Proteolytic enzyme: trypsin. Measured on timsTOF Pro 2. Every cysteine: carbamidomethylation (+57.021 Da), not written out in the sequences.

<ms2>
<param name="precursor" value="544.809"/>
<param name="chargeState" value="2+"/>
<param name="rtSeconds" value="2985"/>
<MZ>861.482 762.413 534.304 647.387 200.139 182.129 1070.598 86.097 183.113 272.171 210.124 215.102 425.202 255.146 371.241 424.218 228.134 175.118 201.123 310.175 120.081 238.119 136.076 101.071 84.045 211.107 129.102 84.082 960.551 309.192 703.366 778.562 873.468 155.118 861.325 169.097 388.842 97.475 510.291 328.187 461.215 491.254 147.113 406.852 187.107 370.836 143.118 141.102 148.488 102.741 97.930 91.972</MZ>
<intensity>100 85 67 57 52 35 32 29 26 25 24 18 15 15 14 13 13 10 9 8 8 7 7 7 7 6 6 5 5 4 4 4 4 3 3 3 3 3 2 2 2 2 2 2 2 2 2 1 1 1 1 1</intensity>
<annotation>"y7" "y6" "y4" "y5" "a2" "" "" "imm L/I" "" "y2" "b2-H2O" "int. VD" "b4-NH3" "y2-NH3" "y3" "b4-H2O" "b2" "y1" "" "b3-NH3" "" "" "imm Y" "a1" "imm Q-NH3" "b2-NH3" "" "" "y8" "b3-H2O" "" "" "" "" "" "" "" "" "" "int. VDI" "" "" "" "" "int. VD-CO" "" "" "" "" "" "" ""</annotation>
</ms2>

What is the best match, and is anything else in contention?
#1 QVVDIYVPR (confidence 0.99)

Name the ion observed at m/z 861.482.
m/z 861.482 corresponds to y7, i.e. the last 7 residues (VDIYVPR), charge 1+.

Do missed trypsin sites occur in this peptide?
None.

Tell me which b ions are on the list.
b2.

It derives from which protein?
40S ribosomal protein S21 (GSPATT00032879001, A0BWW0), residues 7 to 15 (not unique: other genes encoding it, 2).